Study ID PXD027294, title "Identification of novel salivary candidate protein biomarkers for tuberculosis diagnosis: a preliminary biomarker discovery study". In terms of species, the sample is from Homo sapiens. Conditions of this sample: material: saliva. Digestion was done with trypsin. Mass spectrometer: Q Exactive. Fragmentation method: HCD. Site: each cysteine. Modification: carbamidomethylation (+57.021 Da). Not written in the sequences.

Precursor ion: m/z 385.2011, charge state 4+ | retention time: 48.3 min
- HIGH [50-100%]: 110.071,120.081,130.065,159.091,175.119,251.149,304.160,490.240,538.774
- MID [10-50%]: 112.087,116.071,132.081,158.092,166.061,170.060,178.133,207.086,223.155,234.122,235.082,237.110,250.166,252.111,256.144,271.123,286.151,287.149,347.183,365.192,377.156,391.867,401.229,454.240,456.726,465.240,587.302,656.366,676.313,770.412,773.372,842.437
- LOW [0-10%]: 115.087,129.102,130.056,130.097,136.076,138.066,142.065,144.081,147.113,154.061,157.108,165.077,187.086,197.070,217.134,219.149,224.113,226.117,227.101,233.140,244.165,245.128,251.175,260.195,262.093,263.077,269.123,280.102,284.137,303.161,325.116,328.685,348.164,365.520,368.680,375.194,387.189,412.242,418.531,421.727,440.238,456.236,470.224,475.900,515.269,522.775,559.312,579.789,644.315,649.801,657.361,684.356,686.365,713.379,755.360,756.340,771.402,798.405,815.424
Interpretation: IHNPFRPWWER
How sure: very strong, 99%
PTMs: none
Formula: C74H100N22O15
Calculated mass: 1536.7739 Da
Precursor mass error: +0.9 ppm
Backbone bonds with an ion: 9 of 10
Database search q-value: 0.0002
Termini: one end was not made by the enzyme
Residues whose order the peaks leave open: I1-H2
Peak annotations: 175.12 y1; 304.16 y2; 490.24 y3; 676.31 y4; 773.37 y5; 387.19 y5++; 465.24 y6++; 538.77 y7++; 587.30 y8++; 391.87 y8+++; 644.32 y9++; 251.15 b2; 365.19 b3; 157.11 y1-H2O; 158.09 y1-NH3; 286.15 y2-H2O; 237.11 y3-NH3++; 755.36 y5-H2O; 756.34 y5-NH3; 456.24 y6-H2O++; 456.73 y6-NH3++; 233.14 b2-H2O; 347.18 b3-H2O; 348.16 b3-NH3; 223.16 a2; 217.13 internal PF-CO; 224.11 internal HN-CO; 245.13 internal PF; 252.11 internal HN; 256.14 internal PW-CO; 284.14 internal PW; 401.23 internal PFR; 440.24 internal RPW; 515.27 internal NPFR; 684.36 internal PFRPW; 110.07 immonium H; 112.09 immonium R-NH3; 120.08 immonium F; 159.09 immonium W